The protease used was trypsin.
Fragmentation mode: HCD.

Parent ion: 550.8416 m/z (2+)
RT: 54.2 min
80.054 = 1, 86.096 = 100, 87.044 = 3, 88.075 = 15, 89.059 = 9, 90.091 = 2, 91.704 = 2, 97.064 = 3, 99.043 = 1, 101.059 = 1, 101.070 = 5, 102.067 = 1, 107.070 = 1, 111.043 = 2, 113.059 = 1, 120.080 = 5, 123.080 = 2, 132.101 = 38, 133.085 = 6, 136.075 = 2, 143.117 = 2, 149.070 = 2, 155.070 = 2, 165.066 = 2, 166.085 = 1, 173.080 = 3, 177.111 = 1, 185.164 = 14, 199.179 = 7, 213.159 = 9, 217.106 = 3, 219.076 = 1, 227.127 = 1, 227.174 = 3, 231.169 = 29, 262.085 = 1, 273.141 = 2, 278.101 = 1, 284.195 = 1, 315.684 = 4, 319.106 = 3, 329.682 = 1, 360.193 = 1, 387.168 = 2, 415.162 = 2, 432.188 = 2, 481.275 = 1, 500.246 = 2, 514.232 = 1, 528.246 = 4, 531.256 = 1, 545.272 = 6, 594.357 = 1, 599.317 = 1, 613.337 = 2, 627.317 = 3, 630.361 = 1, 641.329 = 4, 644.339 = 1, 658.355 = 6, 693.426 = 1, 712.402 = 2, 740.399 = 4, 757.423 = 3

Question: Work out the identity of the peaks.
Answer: 86.096 immonium L/I, 132.101 y1, 199.179 a2, 213.159 y2-H2O, 227.174 b2, 231.169 y2, 262.085 internal-NM[+15.9949], 284.195 b3, 319.106 internal-GNM[+15.9949], 360.193 internal-M[+15.9949]IV, 432.188 internal-LGNM[+15.9949], 481.275 b5-CH4SO, 528.246 b5-NH3, 545.272 b5, 594.357 b6-CH4SO, 630.361 a6, 641.329 b6-NH3, 658.355 b6, 693.426 b7-CH4SO, 740.399 b7-NH3, 757.423 b7

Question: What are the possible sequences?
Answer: LLGNM[+15.9949]IVIVL 99%

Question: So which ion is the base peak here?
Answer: m/z 86.096 represents immonium L/I, namely the immonium ion of leucine or isoleucine.

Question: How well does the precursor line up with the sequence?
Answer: theoretical_mz=550.8410; error=+1.0 ppm.

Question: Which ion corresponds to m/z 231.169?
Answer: The m/z 231.169 peak is y2, meaning the last 2 residues (VL), charge 1+.

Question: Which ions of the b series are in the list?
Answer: b2, b3, b5, b6 and b7.